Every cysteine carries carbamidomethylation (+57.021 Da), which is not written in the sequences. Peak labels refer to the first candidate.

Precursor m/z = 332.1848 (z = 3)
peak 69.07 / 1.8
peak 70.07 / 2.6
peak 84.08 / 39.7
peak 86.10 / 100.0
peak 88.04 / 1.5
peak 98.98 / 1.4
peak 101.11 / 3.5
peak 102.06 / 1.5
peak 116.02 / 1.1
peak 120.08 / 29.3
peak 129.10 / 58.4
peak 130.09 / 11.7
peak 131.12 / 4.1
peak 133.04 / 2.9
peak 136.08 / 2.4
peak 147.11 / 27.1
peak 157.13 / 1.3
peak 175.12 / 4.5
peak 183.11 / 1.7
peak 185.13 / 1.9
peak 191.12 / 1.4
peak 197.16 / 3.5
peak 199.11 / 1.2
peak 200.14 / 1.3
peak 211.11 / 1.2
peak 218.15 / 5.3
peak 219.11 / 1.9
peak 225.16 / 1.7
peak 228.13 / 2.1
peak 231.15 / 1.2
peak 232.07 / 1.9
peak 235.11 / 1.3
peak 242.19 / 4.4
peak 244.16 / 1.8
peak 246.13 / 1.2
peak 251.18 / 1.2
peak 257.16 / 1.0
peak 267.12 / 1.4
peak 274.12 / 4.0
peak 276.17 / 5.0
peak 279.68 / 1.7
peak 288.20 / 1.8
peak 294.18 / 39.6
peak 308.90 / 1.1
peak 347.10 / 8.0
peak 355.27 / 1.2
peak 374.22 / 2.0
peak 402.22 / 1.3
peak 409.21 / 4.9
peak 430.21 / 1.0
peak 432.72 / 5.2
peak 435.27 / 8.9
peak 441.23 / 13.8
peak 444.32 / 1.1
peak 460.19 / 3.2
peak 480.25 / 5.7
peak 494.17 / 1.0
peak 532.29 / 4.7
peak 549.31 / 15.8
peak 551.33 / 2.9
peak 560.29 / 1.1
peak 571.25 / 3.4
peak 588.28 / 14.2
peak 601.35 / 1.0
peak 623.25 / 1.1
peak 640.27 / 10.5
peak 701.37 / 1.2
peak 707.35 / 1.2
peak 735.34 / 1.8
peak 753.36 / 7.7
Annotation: 147.11 (y1); 294.18 (y2); 409.21 (y3); 480.25 (y4); 640.27 (y5); 753.36 (y6); 441.23 (y7^2); 242.19 (b2); 355.27 (b3); 701.37 (b6); 129.10 (y1-H2O); 130.09 (y1-NH3); 276.17 (y2-H2O); 623.25 (y5-NH3); 735.34 (y6-H2O); 432.72 (y7-NH3^2); 225.16 (b2-NH3); 232.07 (internal CA); 246.13 (internal LC-CO); 274.12 (internal LC); 347.10 (internal CAD); 402.22 (internal KLC); 460.19 (internal LCAD); 494.17 (internal CADF); 84.08 (imm. K-NH3); 86.10 (imm. L/I); 88.04 (imm. D); 101.11 (imm. K); 120.08 (imm. F); 133.04 (imm. C(cam))
Sequence: LKLCADFK (99%)
Theoretical neutral mass: 993.5317 Da
Mass error: +0.8 ppm
Backbone bonds with an ion: 7 of 7
Observed mass: 993.533 Da

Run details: organism=Homo sapiens. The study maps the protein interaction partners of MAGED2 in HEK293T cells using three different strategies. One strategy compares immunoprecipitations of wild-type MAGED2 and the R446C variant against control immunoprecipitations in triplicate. Sample details: strain: HEK293T; material: cells. Digestion protease: trypsin. The data were collected using HCD fragmentation.